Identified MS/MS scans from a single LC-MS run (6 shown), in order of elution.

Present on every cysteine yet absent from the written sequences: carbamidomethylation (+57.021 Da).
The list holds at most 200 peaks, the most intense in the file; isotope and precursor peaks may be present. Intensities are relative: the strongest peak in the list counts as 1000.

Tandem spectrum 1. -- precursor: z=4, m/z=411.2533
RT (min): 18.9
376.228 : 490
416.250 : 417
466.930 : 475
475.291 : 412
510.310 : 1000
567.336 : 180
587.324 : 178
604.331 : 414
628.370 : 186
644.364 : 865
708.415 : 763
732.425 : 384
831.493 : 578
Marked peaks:
475.291: y5
604.331: y6 +E
732.425: y7 +K
831.493: y8 +V
416.250: y8^2
644.364: y12^2
708.415: y13^2 +K
510.310: y14^3 +L
Likeliest peptide: ILKDNKVVKEVTGAK - near certain
Explained intensity: 76% | Neutral mass: 1640.984 Da | Residues whose order the peaks leave open: D4-V7, V11-K15

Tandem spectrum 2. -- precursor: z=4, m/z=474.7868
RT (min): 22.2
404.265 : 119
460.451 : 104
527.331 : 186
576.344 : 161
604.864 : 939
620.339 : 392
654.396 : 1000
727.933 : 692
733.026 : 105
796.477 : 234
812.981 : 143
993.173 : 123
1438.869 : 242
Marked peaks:
404.265: y3 +TKR
796.477: y7
576.344: y10^2 +LNK
604.864: y11^2 +G
654.396: y12^2 +V
727.933: y13^2 +F
812.981: y15^2 +GL
Likeliest peptide: VATGLFVGLNKGHVVTKR - very likely
Explained intensity: 74% | Neutral mass: 1895.118 Da | Residues whose order the peaks leave open: V1-T3, G4-L5, L9-K11, G12-V15, T16-R18

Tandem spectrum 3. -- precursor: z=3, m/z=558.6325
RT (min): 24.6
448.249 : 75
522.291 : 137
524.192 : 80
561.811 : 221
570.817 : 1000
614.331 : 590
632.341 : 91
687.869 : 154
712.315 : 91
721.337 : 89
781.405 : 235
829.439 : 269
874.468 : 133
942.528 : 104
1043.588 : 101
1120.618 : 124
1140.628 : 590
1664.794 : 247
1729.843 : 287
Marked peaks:
829.439: y7
942.528: y8 +I
522.291: y9^2 +T
1140.628: y10 +P
570.817: y10^2
614.331: y11^2 +S
687.869: y12^2 +F
561.811: y10-H2O^2
Likeliest peptide: LGEFSPTINFRGHAK - very likely
Explained intensity: 66% | Neutral mass: 1672.876 Da | Residues whose order the peaks leave open: L1-E3, N9-K15

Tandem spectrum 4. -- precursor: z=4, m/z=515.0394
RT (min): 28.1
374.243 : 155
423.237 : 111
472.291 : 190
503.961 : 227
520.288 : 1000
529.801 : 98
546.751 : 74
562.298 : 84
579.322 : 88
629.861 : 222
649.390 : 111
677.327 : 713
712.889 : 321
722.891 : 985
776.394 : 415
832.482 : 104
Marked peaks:
423.237: y3 +FTR
520.288: y4 +P
832.482: y7 +QAI
562.298: b4
677.327: b5 +D
776.394: b6 +V
712.889: b12^2
Likeliest peptide: RYLEDVIAHKQAIPFTR - very likely
Explained intensity: 56% | Neutral mass: 2056.128 Da | Residues whose order the peaks leave open: R1-E4, I7-K10, Q11-A12, F15-R17

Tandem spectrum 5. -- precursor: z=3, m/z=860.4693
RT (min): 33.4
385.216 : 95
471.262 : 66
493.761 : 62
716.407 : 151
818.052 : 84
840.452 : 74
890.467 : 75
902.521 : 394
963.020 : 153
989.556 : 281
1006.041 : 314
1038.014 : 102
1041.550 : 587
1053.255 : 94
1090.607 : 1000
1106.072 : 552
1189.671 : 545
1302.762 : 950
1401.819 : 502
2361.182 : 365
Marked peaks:
902.521: y8
989.556: y9 +S
1090.607: y10 +T
1189.671: y11 +V
1302.762: y12 +L
1401.819: y13 +V
1006.041: y19^2
1041.550: y20^2 +A
1106.072: y21^2 +E
Likeliest peptide: LAALEASGSTNYVLVTSPAVGKFQR - very likely
Explained intensity: 79% | Neutral mass: 2578.386 Da | Residues whose order the peaks leave open: L1-L4, S7-Y12, P18-R25

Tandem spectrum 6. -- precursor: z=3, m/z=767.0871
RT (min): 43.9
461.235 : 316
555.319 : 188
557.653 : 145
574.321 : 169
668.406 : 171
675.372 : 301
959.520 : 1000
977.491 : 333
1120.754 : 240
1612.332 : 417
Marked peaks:
461.235: y5
574.321: y6 +I
675.372: y7 +T
959.520: y10 +GNI
555.319: b6
668.406: b7 +I
Likeliest peptide: IGDGVLIGAGTCILGNITIGEGAK - very likely
Explained intensity: 65% | Neutral mass: 2298.239 Da | Residues whose order the peaks leave open: I1-L6, G8-L14, G15-I17, G20-K24

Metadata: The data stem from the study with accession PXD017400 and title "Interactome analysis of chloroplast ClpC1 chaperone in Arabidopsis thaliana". Taxonomy: Arabidopsis thaliana. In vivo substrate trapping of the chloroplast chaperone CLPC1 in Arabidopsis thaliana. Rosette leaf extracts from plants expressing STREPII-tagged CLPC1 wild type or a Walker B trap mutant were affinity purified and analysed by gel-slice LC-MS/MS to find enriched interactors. The sample: material: rosette leaf, StrepTactin affinity eluate. Cleavage enzyme: trypsin. The mass spectrometer was Q Exactive.